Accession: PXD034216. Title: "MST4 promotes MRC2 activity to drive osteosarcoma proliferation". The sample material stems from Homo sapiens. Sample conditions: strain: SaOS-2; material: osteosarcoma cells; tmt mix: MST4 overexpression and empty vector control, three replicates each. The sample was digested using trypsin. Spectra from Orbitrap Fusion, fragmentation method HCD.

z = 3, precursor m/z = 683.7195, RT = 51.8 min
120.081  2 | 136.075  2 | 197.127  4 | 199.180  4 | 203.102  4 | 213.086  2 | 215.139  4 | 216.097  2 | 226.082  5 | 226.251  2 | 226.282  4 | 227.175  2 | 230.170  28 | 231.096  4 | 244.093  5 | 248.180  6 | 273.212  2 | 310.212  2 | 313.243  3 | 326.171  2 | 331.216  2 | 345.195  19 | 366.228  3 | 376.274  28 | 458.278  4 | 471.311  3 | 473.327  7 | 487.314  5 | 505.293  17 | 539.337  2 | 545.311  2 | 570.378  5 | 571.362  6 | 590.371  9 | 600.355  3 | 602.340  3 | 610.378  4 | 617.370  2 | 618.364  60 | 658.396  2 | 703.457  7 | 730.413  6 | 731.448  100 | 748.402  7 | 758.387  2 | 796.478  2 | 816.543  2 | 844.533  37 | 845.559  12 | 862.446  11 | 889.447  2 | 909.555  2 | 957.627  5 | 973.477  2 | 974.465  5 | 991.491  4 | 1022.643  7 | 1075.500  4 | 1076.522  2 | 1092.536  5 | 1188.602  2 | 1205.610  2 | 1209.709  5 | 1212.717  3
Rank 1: [TMT6plex]-TSSLLILTENENEK[TMT6plex]
Confidence in the match: confident, 99%
Modified residues: a TMT 6/10/11-plex tag on the N-terminus and a TMT 6/10/11-plex tag on K14; Calculated mass: 2048.1407 Da; Precursor error: -2.0 ppm; Share of listed intensity explained: 70%; Species: Homo sapiens; Stretches of unproven order: S2-L4, E11-E13
Identified fragments: LT-H2O internal at 197.127, LL-CO internal at 199.180, TE-CO internal at 203.102, TE-H2O internal at 213.086, LT internal at 215.139, EN-CO internal at 216.097, EN-H2O internal at 226.082, LL internal at 227.175, intact tag at 230.170, TE internal at 231.096, EN internal at 244.093, b1 at 331.216, y1 at 376.274, a4 at 590.371, b4-H2O at 600.355, y3-NH3 at 602.340, b4 at 618.364, a5 at 703.457, b5 at 731.448, y4 at 748.402, a6 at 816.543, b6 at 844.533, y5 at 862.446, y6-H2O at 973.477, y6-NH3 at 974.465, y6 at 991.491, y7-NH3 at 1075.500, y7 at 1092.536, y8-NH3 at 1188.602, y8 at 1205.610